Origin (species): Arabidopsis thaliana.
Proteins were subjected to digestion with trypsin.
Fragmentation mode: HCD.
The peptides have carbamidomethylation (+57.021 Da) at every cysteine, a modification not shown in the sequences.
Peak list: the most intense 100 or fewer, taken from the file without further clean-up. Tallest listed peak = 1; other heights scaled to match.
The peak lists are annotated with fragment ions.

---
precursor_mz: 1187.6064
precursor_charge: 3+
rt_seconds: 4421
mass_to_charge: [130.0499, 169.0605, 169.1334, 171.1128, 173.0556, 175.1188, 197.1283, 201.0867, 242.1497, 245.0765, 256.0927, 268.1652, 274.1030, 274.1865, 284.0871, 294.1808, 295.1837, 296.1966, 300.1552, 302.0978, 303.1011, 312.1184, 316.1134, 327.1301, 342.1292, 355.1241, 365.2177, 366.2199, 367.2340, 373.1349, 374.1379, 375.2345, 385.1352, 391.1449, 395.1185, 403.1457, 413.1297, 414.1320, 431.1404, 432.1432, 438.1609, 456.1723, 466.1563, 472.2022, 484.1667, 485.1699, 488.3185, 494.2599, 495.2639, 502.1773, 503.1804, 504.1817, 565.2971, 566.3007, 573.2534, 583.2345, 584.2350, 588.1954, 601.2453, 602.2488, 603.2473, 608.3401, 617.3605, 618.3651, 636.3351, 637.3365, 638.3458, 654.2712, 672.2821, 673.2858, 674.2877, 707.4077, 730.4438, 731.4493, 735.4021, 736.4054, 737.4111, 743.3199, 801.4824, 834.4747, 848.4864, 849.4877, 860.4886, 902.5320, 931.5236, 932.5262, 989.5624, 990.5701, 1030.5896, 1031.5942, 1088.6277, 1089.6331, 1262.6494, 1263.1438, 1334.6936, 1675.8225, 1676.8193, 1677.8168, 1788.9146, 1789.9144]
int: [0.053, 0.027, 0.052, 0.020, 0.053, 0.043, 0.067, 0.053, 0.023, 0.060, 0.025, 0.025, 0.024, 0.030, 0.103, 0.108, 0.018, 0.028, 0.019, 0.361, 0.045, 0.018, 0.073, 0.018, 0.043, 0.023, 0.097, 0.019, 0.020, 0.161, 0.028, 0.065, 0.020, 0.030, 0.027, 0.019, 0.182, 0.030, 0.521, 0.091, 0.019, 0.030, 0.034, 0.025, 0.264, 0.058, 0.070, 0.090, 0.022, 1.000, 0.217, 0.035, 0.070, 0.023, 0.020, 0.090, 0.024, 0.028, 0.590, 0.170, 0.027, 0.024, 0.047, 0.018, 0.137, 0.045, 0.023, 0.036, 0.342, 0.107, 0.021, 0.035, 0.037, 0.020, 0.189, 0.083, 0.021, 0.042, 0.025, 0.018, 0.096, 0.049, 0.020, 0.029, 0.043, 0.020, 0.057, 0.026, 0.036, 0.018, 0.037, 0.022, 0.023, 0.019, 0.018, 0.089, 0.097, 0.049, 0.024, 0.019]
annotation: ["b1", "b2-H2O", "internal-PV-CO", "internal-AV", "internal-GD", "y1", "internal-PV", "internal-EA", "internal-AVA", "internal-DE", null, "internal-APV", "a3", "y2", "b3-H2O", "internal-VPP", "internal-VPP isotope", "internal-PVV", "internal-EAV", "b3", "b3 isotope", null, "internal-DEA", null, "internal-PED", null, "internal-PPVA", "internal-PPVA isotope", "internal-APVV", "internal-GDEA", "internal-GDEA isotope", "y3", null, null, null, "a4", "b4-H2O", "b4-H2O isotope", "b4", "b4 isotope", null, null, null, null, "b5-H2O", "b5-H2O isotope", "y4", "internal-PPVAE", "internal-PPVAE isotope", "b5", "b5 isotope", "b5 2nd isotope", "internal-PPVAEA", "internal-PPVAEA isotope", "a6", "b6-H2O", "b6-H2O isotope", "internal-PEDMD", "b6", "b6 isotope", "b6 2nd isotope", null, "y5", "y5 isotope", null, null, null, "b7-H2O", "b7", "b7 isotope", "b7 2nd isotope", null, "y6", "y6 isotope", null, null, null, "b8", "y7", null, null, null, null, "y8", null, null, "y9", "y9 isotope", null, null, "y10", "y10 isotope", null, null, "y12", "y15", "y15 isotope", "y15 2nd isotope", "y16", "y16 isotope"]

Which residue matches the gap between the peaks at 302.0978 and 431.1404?
Delta = 129.0426; match: glutamate (E) (residue mass 129.0426).

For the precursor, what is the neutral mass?
Result 3559.797 Da; calc: (m/z − 1.00728) × 3.

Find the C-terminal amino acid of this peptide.
Arginine (R)

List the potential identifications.
#1 (+42.01)-SGDEAVAAPVVPPVAEAAVIPEDMDVSTALELTVR | high

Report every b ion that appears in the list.
b1, b3, b4, b5, b6, b7 and b8.

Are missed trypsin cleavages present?
No, none.

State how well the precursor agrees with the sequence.
+0.2 ppm, based on a calculated m/z of 1187.6062.